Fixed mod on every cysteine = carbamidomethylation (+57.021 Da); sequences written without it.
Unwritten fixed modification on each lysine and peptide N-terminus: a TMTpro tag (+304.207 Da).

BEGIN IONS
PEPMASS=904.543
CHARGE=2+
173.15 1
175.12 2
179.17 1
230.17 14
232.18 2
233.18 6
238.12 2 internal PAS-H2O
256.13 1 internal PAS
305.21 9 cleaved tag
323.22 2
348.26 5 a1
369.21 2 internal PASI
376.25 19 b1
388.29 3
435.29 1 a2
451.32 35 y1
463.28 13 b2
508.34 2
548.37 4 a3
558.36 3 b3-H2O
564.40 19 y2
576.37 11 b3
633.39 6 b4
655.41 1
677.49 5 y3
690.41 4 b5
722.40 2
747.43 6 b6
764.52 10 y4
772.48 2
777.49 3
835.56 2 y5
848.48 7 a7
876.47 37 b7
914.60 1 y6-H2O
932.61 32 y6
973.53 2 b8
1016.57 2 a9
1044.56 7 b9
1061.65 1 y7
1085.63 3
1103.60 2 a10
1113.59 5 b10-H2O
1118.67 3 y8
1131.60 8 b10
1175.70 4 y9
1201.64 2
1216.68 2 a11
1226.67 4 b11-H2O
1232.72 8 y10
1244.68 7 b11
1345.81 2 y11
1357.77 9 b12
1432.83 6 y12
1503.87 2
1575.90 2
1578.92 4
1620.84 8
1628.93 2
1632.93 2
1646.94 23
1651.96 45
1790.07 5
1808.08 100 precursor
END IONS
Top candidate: ASLGGGEPASIIK
Assignment confidence: confident, 99%
Elemental formula: C68[13C]14H140N16[15N]4O24
Theoretical neutral mass: 1807.0700 Da
Explained intensity: 75%
Bonds covered: 12 of 12
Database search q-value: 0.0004
Source protein: Nidogen-1 (NID1, A0A9F2R418)
Location: 1005-1017
Order taken from the database: none

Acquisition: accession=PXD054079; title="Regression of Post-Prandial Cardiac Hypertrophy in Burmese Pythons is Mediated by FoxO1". The analysed material came from Python bivittatus. Conditions of this sample: material: heart ventricle tissue; mixed: pooled feeding timepoints (TMT multiplex). Peptides were generated by digestion with trypsin. Analysis was carried out on Q Exactive HF-X. The software merged each recognised isotope cluster into one peak at charge 1.